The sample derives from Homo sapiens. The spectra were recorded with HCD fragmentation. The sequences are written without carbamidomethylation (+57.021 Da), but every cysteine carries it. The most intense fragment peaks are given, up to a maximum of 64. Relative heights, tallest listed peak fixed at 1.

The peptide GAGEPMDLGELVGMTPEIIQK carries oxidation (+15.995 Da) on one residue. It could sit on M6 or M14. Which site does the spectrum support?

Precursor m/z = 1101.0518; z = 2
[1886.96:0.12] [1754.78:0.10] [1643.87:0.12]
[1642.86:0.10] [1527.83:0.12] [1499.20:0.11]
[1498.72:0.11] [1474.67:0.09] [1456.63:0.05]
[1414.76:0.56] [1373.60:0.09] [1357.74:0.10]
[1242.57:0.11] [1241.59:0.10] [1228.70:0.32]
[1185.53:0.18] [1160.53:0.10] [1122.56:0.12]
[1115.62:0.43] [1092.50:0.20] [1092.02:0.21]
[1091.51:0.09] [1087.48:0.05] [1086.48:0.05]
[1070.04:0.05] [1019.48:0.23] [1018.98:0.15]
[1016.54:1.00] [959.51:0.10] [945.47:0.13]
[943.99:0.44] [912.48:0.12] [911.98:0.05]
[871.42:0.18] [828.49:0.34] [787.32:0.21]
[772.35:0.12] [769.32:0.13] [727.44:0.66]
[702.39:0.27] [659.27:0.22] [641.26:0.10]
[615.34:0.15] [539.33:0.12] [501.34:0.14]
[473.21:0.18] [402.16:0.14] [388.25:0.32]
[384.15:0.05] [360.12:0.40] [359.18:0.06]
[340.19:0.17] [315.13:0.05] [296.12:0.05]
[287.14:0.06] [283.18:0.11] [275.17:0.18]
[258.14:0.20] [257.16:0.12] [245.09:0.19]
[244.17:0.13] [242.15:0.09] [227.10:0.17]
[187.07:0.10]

The ion evidence from y9 at 1016.54, y10 at 1115.62 and y13 at 1414.76 matches a modified M6 and not a modification on M14. M6 is the site: GAGEPM(ox)DLGELVGMTPEIIQK.

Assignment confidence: almost certain
Assigned peaks:
187.07 int. GE
227.10 int. EP
242.15 int. IQ
245.09 int. PM(ox)
257.16 y2-H2O
258.14 y2-NH3
275.17 y2
287.14 a4
315.13 b4
340.19 int. PEI
360.12 int. PM(ox)D
388.25 y3
473.21 int. PM(ox)DL
501.34 y4
659.27 int. PM(ox)DLGE
727.44 y6
769.32 b8-H2O
787.32 b8
828.49 y7
911.98 y17-CH4SO++
943.99 y17++
959.51 y8
1016.54 y9
1086.48 b11
1087.48 b11 M+1
1115.62 y10
1185.53 b12
1228.70 y11
1242.57 b13
1357.74 y12
1373.60 b14
1414.76 y13
1456.63 b15-H2O
1474.67 b15
1527.83 y14
1642.86 y15
1643.87 y15 M+1
1886.96 y17